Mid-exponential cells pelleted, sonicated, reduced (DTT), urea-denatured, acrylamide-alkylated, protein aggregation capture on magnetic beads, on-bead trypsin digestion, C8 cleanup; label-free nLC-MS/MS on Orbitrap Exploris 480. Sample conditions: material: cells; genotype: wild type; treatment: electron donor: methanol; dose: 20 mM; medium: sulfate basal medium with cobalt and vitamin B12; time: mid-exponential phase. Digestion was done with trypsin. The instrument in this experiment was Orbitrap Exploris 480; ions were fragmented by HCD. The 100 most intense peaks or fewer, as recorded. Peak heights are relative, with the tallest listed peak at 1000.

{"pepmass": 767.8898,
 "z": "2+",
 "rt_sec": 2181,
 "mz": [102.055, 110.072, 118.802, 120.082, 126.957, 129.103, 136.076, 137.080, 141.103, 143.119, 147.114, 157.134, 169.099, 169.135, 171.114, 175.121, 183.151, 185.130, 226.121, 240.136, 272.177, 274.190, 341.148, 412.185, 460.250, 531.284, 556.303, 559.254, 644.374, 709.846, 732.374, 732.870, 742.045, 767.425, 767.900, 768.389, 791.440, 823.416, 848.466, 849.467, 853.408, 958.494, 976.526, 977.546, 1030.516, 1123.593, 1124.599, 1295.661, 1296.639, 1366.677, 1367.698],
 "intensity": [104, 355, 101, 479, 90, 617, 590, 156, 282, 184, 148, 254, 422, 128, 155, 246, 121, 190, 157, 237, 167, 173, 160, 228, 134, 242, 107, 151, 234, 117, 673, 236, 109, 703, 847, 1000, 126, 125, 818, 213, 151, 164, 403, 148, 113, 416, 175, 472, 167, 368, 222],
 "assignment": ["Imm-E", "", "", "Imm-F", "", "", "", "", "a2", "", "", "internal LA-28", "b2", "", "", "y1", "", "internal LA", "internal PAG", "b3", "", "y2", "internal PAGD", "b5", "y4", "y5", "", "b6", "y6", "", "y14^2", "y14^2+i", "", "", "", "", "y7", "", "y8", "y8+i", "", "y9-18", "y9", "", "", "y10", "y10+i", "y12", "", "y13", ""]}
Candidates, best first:
#1 APAGDFQGFLAGEVR: 0.99
Modified residues: none
Formula: C69H103N19O21
Matched intensity: 54%
Bond coverage: 12 of 14
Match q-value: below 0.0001
Source protein: Pyruvate:ferredoxin oxidoreductase (nifJ, A0A4P6HK05)
Residues: 1118-1132
Measured neutral mass: 1533.765 Da